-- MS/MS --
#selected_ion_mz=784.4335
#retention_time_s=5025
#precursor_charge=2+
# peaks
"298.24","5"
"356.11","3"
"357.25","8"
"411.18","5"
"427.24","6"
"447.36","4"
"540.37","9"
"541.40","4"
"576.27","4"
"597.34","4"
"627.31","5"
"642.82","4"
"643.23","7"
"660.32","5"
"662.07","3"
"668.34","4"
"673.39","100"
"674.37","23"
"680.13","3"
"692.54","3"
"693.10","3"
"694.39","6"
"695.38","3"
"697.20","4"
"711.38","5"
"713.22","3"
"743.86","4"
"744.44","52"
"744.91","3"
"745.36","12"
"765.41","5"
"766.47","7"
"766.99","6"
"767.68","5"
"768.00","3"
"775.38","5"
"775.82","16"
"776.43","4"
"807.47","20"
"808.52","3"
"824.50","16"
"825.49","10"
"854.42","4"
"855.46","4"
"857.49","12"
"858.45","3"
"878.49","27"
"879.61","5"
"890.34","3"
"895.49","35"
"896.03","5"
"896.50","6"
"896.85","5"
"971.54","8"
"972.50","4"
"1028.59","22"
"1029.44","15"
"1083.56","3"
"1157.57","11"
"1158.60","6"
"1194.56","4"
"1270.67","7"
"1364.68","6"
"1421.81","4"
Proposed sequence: IAILEGNLAPEGSVGK - 99%
Monoisotopic mass: 1566.8617 Da
Error: -5.9 ppm
Matched intensity: 73%
Cleavages seen: 12 of 15
Protein match: dihydroxy-acid dehydratase (AB1Y20_002316, A0AB34J8S5)
Position in protein: 446-461
Taxon: Prymnesium parvum
Neutral mass: 1566.852 Da
Residues the ladder does not order: I1-A2, G12-V14
Annotation:
y5: 447.36
y6 +E: 576.27
y7 +P: 673.39
y8 +A: 744.44
y9 +L: 857.49
y10 +N: 971.54
y11 +G: 1028.59
y12 +E: 1157.57
y13 +L: 1270.67
y14²⁺ +I: 692.54
b3 +IAI: 298.24
b4 +L: 411.18
b5 +E: 540.37
b6 +G: 597.34
b7 +N: 711.38
b8 +L: 824.50
b9 +A: 895.49
b14: 1364.68
b15 +G: 1421.81
b7-NH3: 694.39
b8-NH3: 807.47
b9-NH3: 878.49
b5 iso1: 541.40
y7 iso1: 674.37
b7-NH3 iso1: 695.38
b8-NH3 iso1: 808.52
b8 iso1: 825.49
y9 iso1: 858.45
b9-NH3 iso1: 879.61
y10 iso1: 972.50
y11 iso1: 1029.44
y12 iso1: 1158.60

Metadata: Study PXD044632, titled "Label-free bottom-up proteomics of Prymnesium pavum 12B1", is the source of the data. The sample was prepared from Prymnesium parvum. Sample details: strain: 12B1; material: lyophilized cell pellet; extract: tryptic peptides (urea/SDS lysate). The proteins underwent trypsin digestion. These are CID spectra acquired on Orbitrap Fusion. Fragments were measured at unit resolution, so match them within 0.5 m/z.